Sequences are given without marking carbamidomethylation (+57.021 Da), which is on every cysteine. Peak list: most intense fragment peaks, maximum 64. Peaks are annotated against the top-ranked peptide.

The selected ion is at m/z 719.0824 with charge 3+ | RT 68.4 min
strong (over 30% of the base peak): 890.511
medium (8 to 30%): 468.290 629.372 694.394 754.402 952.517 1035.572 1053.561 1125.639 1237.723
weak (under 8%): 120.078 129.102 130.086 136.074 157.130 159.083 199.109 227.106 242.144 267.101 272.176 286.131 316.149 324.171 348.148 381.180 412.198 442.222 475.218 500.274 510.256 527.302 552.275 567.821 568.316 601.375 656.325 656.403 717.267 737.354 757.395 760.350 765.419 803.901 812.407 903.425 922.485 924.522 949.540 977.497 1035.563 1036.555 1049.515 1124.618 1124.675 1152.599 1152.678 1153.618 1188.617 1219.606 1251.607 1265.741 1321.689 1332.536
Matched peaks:
272.176  y2+
468.290  y4+
694.394  y6+
890.511  y8+
629.372  b5+
952.517  b8+
1053.561  b9+
1265.741  b11+
1035.563  b9-H2O+
1036.555  b9-NH3+
567.821  b10-H2O++
568.316  b10-NH3++
924.522  a8+
1237.723  a11+
136.074  Imm-Y
Best candidate: LRPVYPPETVIPVPEPVPR
Confidence: 0.90
Modifications: none | Mass error: +2.4 ppm | Matched intensity: 51% | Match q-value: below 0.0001 | Measured neutral mass: 2154.225 Da | Order taken from the database: L1-Y5, P6-E8, V10-I11, P12-V13, P14-E15, P16-V17, P18-R19

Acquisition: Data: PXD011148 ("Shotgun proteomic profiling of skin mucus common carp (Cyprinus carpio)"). The sample derives from Cyprinus carpio. The study examines how common carp skin mucus proteins change after exposure to the ciliate parasite Ichthyophthirius multifiliis. Fish were exposed by cohabitation with naturally infected gourami, and their skin mucus was sampled at 1 and 9 days post-exposure, alongside non-exposed controls (3 fish per group). The sample: material: skin mucus; treatment: non-exposed control; group: non-exposed control. Protease for the digest: trypsin. The experiment used TripleTOF 5600 as its mass spectrometer.